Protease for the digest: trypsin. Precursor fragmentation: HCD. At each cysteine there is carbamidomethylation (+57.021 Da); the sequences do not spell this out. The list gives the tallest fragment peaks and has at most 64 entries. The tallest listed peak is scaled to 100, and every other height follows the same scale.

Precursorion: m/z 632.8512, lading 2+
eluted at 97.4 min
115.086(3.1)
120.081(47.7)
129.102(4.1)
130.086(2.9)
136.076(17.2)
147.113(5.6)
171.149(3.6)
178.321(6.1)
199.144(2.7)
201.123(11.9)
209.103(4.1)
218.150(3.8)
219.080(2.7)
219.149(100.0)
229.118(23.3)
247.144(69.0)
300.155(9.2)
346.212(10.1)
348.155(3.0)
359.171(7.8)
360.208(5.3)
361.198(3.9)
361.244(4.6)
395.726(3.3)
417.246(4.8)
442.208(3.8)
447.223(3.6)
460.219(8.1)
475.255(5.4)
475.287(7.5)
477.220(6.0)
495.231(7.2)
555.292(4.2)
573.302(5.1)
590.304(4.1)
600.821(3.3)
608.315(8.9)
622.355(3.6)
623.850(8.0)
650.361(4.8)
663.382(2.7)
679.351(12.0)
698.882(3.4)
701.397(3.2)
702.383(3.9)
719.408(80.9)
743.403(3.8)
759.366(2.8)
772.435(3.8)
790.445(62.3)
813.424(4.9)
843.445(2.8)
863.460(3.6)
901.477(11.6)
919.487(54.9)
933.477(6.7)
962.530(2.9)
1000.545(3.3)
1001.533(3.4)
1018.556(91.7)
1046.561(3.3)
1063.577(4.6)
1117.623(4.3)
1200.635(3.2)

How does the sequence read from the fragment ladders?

Since the precursor at m/z 632.8512 has charge 2+, its neutral mass is 1263.688 Da.

With water plus a proton (19.018) as the starting point, the y ladder from the C-terminus reads:
y1 147.113: +128.095 = K
y3 361.244: +214.131 = a gap that could be L/I + T
y4 475.287: +114.043 = N
y5 622.355: +147.068 = F
y6 719.408: +97.053 = P
y7 790.445: +71.037 = A
y8 919.487: +129.042 = E
y9 1018.556: +99.069 = V
y10 1117.623: +99.067 = V
MH+ - last y ion: 147.07 = F

b series, N-terminal end first, starting from the mass of a proton (1.007):
b2 247.144: +246.137 = a gap that could be F + V
b3 346.212: +99.068 = V
b4 475.255: +129.043 = E

That gives FVVEAPFN<214.131>K; these steps do not settle the rest.

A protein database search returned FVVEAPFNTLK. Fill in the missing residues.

The gap of 214.131 is TL, calculated 214.132.
Peptide mass: 1263.686 Da (calculated).

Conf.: 99%
Fragment matches: 120.081 immonium F, 129.102 y(1)-H2O, 130.086 y(1)-NH3, 147.113 y(1), 171.149 int(VV-CO), 199.144 int(VV), 201.123 int(VE-CO), 219.149 a(2), 229.118 int(VE), 247.144 b(2), 300.155 int(VEA), 346.212 b(3), 359.171 int(PFN), 360.208 y(6)(2+), 361.244 y(3), 395.726 y(7)(2+), 460.219 int(PFNT), 475.255 b(4), 475.287 y(4), 573.302 int(PFNTL), 622.355 y(5), 623.850 parent-H2O(2+), 701.397 y(6)-H2O, 702.383 y(6)-NH3, 719.408 y(6), 772.435 y(7)-H2O, 790.445 y(7), 901.477 y(8)-H2O, 919.487 y(8), 1000.545 y(9)-H2O, 1001.533 y(9)-NH3, 1018.556 y(9), 1117.623 y(10)